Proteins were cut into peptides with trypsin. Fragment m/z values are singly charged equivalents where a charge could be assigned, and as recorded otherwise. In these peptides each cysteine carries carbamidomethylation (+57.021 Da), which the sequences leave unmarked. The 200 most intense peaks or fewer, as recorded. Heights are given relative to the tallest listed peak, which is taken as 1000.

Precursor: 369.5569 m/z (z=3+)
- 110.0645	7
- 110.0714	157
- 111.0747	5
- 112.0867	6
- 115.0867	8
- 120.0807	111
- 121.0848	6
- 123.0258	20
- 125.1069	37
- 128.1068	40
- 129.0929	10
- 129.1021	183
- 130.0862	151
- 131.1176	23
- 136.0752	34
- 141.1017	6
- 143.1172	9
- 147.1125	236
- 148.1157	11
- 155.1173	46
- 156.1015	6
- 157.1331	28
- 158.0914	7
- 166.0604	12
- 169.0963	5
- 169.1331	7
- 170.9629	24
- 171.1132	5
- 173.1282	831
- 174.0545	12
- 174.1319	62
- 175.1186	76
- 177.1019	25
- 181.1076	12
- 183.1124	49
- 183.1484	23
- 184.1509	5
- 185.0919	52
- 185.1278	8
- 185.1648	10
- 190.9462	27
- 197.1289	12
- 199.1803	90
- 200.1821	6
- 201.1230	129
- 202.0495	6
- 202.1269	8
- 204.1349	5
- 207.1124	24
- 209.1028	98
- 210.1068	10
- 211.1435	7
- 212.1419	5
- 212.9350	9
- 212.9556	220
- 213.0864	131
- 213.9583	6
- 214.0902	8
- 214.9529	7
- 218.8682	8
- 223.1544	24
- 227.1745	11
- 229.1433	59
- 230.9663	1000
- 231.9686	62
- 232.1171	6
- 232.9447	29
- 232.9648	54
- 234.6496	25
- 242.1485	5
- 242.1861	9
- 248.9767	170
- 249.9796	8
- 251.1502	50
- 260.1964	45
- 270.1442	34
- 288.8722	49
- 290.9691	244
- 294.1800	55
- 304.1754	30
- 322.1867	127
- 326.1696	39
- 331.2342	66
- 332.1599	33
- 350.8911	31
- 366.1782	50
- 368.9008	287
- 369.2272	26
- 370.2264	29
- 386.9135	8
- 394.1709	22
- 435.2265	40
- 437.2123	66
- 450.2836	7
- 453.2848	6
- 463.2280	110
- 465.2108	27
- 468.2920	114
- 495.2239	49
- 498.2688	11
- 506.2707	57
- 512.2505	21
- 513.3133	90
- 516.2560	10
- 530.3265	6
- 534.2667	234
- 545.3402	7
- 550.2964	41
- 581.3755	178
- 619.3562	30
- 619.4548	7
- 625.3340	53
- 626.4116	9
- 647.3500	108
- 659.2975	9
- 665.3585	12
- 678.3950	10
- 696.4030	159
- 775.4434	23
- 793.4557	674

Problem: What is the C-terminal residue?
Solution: Lysine, symbol K.

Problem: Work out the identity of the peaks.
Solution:
147.1125,y1
260.1964,y2
331.2342,y3
468.2920,y4
234.6496,y4++
581.3755,y5
696.4030,y6
793.4557,y7
201.1230,b2
129.1021,y1-H2O
130.0862,y1-NH3
242.1861,y2-H2O
450.2836,y4-H2O
678.3950,y6-H2O
775.4434,y7-H2O
183.1124,b2-H2O
173.1282,a2
322.1867,internal LHA
326.1696,internal LPD
366.1782,internal DLH
437.2123,internal DLHA
463.2280,internal PDLH
534.2667,internal PDLHA
647.3500,internal PDLHAL
110.0714,imm(H)
111.0747,imm(H) 13C
148.1157,y1 13C
174.1319,a2 13C
202.1269,b2 13C

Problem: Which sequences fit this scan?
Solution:
- LSLPDLHALK (99%)

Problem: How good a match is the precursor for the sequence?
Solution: The m/z should be 369.5571 in theory, so the error is -0.6 ppm.

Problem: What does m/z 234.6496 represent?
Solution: At m/z 234.6496 the ion is y4++, which denotes the last 4 residues (HALK), charge 2+.